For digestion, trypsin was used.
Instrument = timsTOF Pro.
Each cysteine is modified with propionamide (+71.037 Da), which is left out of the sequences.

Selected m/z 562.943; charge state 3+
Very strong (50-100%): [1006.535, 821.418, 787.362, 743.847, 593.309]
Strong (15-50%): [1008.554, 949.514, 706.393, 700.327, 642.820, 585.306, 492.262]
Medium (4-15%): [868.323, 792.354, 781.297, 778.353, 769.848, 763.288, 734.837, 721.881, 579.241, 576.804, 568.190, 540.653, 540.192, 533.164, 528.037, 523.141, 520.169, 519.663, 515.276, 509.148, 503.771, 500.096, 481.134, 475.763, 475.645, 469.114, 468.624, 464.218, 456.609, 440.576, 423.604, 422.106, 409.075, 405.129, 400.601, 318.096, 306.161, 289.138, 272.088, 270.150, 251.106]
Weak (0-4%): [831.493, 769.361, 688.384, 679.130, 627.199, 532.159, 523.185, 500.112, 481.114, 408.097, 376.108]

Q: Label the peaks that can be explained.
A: 306.161: y2 | 492.262: y4 | 593.309: y5 | 706.393: y6 | 821.418: y7 | 949.514: y8 | 1006.535: y9 | 503.771: y9^2+ | 585.306: y10^2+ | 642.820: y11^2+ | 700.327: y12^2+ | 743.847: y13^2+ | 787.362: y14^2+ | 289.138: y2-NH3 | 688.384: y6-H2O | 734.837: y13-H2O^2+ | 778.353: y14-H2O^2+ | 318.096: int. SDD | 405.129: int. SSDD | 464.218: int. DYGK

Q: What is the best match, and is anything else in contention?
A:
1. LSSDDYGKDLTSVMR: 0.99

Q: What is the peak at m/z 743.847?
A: m/z 743.847 is identified as y13^2+, representing the last 13 residues (SDDYGKDLTSVMR), charge 2+.

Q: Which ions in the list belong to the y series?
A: y2, y4, y5, y6, y7, y8, y9, y10, y11, y12, y13 and y14.